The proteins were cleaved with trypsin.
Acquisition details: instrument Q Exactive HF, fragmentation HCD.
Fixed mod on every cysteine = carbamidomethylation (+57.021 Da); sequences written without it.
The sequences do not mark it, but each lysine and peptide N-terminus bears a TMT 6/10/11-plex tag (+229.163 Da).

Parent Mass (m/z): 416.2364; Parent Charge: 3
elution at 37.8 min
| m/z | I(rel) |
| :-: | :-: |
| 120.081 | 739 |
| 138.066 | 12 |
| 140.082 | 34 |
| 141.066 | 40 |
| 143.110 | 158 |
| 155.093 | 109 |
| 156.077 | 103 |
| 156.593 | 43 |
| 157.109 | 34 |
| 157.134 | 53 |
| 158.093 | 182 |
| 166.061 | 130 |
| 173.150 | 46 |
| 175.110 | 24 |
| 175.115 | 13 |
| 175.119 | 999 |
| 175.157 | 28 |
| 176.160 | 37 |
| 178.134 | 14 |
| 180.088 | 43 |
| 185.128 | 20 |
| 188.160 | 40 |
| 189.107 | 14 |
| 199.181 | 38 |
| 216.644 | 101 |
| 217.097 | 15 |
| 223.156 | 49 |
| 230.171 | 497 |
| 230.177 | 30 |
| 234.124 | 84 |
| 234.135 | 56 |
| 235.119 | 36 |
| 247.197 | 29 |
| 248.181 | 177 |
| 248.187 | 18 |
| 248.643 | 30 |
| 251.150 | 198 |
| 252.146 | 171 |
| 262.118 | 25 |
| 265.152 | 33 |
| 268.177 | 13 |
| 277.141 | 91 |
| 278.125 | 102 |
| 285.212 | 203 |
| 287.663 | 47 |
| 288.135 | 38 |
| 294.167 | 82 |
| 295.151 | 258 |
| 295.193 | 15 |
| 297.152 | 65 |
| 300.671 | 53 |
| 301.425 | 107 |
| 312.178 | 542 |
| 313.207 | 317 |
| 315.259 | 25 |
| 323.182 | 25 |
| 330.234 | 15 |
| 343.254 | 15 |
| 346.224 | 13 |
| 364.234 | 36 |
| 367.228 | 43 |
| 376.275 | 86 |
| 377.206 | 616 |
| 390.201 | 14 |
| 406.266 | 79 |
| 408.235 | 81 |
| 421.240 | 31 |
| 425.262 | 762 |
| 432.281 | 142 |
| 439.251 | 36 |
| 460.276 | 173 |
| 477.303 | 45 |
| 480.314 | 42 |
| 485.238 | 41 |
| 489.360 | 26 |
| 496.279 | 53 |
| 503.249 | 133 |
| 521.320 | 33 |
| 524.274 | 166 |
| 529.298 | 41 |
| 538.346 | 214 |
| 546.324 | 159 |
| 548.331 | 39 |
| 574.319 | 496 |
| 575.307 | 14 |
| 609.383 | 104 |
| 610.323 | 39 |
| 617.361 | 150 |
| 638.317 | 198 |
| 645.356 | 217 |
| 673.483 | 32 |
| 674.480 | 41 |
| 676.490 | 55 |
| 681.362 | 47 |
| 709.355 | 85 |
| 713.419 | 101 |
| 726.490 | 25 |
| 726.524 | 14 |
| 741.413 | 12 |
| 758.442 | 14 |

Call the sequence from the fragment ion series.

Precursor: m/z 416.2364; charge: 3+; neutral mass: 1245.687 Da.

y ladder from the C-terminus, baseline water + proton = 19.018:
y1 175.119: +156.101 = R
y2 312.178: +137.059 = H
y3 425.262: +113.084 = L/I
y4 538.346: +113.084 = L/I
y5 609.383: +71.037 = A
Intact peptide (MH+) less the final y ion: 637.31 = residues not identified by this step

From the N-terminus, the b series, with one proton (1.007) as its origin:
b1 377.206: +376.199 = M(+15.99) with the terminal +229.16
b2 524.274: +147.068 = F
b3 638.317: +114.043 = N
b4 709.355: +71.038 = A

M[Oxidation]FNALIHR is the matched peptide, and its calculated mass is 1245.686 Da. Caveat: nothing in these steps tells L from I.

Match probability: 0.99
Marked peaks: 175.12 -> y1; 312.18 -> y2; 156.59 -> y2^2+; 425.26 -> y3; 538.35 -> y4; 609.38 -> y5; 377.21 -> b1; 524.27 -> b2; 638.32 -> b3; 709.36 -> b4; 157.11 -> y1-H2O; 158.09 -> y1-NH3; 294.17 -> y2-H2O; 295.15 -> y2-NH3; 408.24 -> y3-NH3; 521.32 -> y4-NH3; 460.28 -> b2-CH4SO; 574.32 -> b3-CH4SO; 645.36 -> b4-CH4SO; 758.44 -> b5-CH4SO; 496.28 -> a2; 610.32 -> a3; 681.36 -> a4; 157.13 -> internal-AL-CO; 185.13 -> internal-AL; 223.16 -> internal-IH-CO; 234.12 -> internal-FN-CO; 251.15 -> internal-IH; 262.12 -> internal-FN; 364.23 -> internal-LIH; 120.08 -> imm F; 230.17 -> cleaved tag